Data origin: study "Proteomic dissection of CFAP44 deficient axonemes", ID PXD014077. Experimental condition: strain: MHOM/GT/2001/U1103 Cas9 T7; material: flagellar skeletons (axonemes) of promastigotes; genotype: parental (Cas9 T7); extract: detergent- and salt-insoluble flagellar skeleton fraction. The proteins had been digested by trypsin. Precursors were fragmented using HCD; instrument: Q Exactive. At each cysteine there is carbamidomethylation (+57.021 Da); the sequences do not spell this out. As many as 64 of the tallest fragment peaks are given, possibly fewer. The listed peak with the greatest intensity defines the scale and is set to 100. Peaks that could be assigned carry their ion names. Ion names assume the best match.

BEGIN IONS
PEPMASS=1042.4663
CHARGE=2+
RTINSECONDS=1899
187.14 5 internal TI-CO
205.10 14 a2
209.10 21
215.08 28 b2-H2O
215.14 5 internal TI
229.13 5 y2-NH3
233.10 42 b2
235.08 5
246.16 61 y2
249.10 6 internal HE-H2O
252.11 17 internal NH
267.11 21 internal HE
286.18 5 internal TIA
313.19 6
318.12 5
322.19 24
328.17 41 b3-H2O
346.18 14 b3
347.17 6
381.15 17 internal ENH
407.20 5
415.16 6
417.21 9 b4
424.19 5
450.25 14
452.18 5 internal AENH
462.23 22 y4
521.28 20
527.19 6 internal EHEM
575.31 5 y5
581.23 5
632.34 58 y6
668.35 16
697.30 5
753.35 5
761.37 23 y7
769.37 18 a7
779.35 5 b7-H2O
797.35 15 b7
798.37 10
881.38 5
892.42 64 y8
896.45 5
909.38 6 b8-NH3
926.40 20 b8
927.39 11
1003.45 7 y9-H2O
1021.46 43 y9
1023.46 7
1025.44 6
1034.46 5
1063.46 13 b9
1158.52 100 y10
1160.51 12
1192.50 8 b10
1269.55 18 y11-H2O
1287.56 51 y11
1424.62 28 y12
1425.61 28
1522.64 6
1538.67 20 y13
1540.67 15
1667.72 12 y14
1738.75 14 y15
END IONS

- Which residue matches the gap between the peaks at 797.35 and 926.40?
  It works out to 129.05, which fits glutamate (E) (residue mass 129.04).

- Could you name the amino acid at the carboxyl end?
  The residue is arginine (R).

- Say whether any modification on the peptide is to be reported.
  No modifications to list.

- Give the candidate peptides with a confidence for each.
  #1 MTIAENHEHEMEGLSEAR (0.99)

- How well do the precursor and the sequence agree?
  The mass error is +3.9 ppm, as the calculated m/z is 1042.4622.